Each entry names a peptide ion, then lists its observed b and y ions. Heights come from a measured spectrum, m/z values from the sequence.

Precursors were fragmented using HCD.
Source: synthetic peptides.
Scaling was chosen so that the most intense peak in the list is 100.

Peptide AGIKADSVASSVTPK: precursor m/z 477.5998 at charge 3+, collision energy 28
129.066	4	b2
147.113	5	y1
242.150	2	b3
244.166	53	y2
266.160	2	y5++
309.676	8	y6++
322.174	7	b7++
345.213	20	y3
370.245	2	b4
371.708	3	b8++
407.227	3	b9++
441.282	4	b5
444.282	14	y4
450.743	2	b10++
531.314	38	y5
556.309	9	b6
594.317	1	b13++
595.325	2	y12++
618.346	93	y6
643.341	100	b7
651.867	2	y13++
680.378	2	y14++
689.383	84	y7
742.409	55	b8
813.446	8	b9

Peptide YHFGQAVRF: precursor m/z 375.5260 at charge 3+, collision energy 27
166.086	12	y1
211.132	3	y3++
246.650	2	y4++
253.113	1	b4++
301.130	69	b2
317.143	4	b5++
322.187	61	y2
421.256	100	y3
448.198	28	b3
481.254	2	y8++
492.293	95	y4
505.219	21	b4
620.352	1	y5
633.278	14	b5
677.373	2	y6
704.315	4	b6

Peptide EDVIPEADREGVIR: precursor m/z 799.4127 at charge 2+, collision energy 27
175.119	17	y1
344.145	33	b3
571.302	17	y10++
677.378	100	y12++

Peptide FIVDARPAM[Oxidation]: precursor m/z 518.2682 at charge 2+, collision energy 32
166.053	4	y1
261.160	30	b2
334.143	9	y3
490.244	3	y4
561.281	56	y5
676.308	51	y6
702.393	2	b6
775.377	100	y7
888.461	6	y8

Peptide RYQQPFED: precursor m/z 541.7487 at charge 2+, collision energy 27
134.045	8	y1
263.087	9	y2
288.648	14	b4++
320.172	2	b2
337.174	16	b5++
410.156	2	y3
410.709	4	b6++
448.230	13	b3
475.230	2	b7++
507.209	23	y4
576.289	100	b4
673.342	2	b5
820.410	34	b6
949.453	8	b7

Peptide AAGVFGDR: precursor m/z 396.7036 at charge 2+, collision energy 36
143.081	52	b2
175.119	70	y1
200.103	40	b3
247.622	2	y4++
290.146	4	y2
347.167	34	y3
494.236	100	y4
593.304	9	y5
650.326	56	y6
721.363	9	y7

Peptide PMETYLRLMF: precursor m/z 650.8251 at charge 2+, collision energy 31
166.086	8	y1
229.101	47	b2
297.127	6	y2
358.143	25	b3
446.223	15	b7++
459.191	8	b4
502.765	24	b8++
566.312	11	y4
568.286	8	b9++
679.396	21	y5
842.459	27	y6
891.439	6	b7
943.507	49	y7
1004.523	9	b8
1072.550	100	y8
1135.564	5	b9
1203.590	57	y9

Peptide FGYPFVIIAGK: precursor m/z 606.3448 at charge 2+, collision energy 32
147.113	7	y1
204.134	9	y2
205.097	21	b2
275.171	12	y3
368.160	7	b3
388.255	17	y4
422.768	68	y8++
501.340	17	y5
504.300	6	y9++
600.408	31	y6
747.476	22	y7
844.529	100	y8
1007.592	6	y9
1064.614	12	y10

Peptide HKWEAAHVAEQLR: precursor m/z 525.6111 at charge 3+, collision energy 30
175.119	9	y1
266.161	23	b2
288.203	2	y2
326.664	2	b5++
358.208	2	y6++
362.182	2	b6++
416.262	10	y3
426.738	33	y7++
430.712	90	b7++
452.240	4	b3
462.257	6	y8++
480.246	39	b8++
497.775	13	y9++
515.765	8	b9++
545.304	17	y4
562.296	9	y10++
580.286	4	b10++
581.283	4	b4
616.341	100	y5
644.315	4	b11++
652.320	3	b5
655.336	70	y11++
700.857	1	b12++
715.410	61	y6
719.383	35	y12++
723.357	17	b6
852.469	12	y7
860.416	4	b7
923.506	4	y8
994.543	6	y9
1123.585	2	y10

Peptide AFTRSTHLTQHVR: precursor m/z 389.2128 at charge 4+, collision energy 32
175.119	32	y1
206.127	15	y3++
219.113	6	b2
270.156	1	y4++
274.187	34	y2
297.503	5	y7+++
320.680	17	y5++
377.222	12	y6++
401.204	9	b7++
411.246	41	y3
445.751	8	y7++
445.913	27	y11+++
457.746	4	b8++
494.936	21	y12+++
508.270	4	b9++
539.305	47	y4
539.791	2	y9++
563.294	4	b5
572.299	1	b10++
640.353	100	y5
664.341	9	b6
668.366	6	y11++
753.437	29	y6
801.400	5	b7
890.495	1	y7

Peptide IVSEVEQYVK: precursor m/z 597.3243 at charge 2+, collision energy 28
147.113	4	y1
213.160	22	b2
246.181	1	y2
300.192	3	b3
409.245	4	y3
429.234	2	b4
537.303	4	y4
666.346	9	y5
765.414	11	y6
894.457	7	y7
981.489	100	y8
1080.557	11	y9

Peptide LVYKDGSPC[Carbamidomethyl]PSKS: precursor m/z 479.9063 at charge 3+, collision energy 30
106.050	5	y1
209.618	8	y4++
213.160	39	b2
234.145	20	y2
321.177	10	y3
338.160	43	y6++
376.223	2	b3
382.203	1	b7++
418.230	100	y4
430.729	3	b8++
531.748	17	y10++
578.260	16	y5
613.280	56	y11++
619.345	2	b5
662.814	16	y12++
675.313	25	y6
762.345	2	y7
763.398	25	b7
819.367	9	y8
934.393	33	y9
1062.488	4	y10

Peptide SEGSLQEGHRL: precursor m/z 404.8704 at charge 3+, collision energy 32
213.135	4	y3++
217.082	39	b2
241.645	4	y4++
274.103	8	b3
288.203	14	y2
361.135	4	b4
370.196	14	y6++
425.262	16	y3
426.738	14	y7++
470.254	8	y8++
482.283	77	y4
498.765	21	y9++
611.326	100	y5
739.385	82	y6
852.469	13	y7

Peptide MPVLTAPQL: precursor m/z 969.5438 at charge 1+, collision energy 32
229.101	10	b2
260.160	10	y2
328.169	61	b3
357.213	100	y3
428.250	15	y4
441.253	24	b4
542.301	16	b5
613.338	15	b6
838.449	1	b8